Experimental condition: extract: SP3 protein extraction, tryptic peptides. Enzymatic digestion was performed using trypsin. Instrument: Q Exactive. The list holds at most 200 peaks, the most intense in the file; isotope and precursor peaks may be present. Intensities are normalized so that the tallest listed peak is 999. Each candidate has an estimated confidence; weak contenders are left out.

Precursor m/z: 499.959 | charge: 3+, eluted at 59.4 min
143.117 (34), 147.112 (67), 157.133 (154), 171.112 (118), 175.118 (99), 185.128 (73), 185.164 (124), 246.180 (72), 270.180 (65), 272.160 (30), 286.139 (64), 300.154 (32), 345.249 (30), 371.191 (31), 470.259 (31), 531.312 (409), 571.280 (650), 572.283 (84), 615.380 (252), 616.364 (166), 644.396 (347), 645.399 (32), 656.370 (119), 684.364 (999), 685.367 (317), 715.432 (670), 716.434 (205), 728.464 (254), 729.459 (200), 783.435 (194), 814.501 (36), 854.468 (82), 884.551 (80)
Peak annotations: 147.112 = y_1, 246.180 = y_2, 345.249 = y_3, 531.312 = y_5, 644.396 = y_6, 715.432 = y_7, 814.501 = y_8, 571.280 = b_5, 684.364 = b_6, 783.435 = b_7, 854.468 = b_8, 656.370 = a_6, 143.117 = internal VA-CO, 157.133 = internal AL-CO, 171.112 = internal VA, 185.128 = internal AL, 286.139 = internal ADV, 300.154 = internal LAD, 371.191 = internal ALAD, 572.283 = b_5 iso1, 645.399 = y_6 iso1, 685.367 = b_6 iso1, 716.434 = y_7 iso1
Candidates, best first:
1. GRVEELVALADVVK | very strong, 99%
Molecular formula: C66H116N18O21; Theoretical neutral mass: 1496.8562 Da; Cleavages seen: 8 of 13; Precursor neutral mass: 1496.855 Da; Order not fixed by the main ion series: G1-E5, A10-D11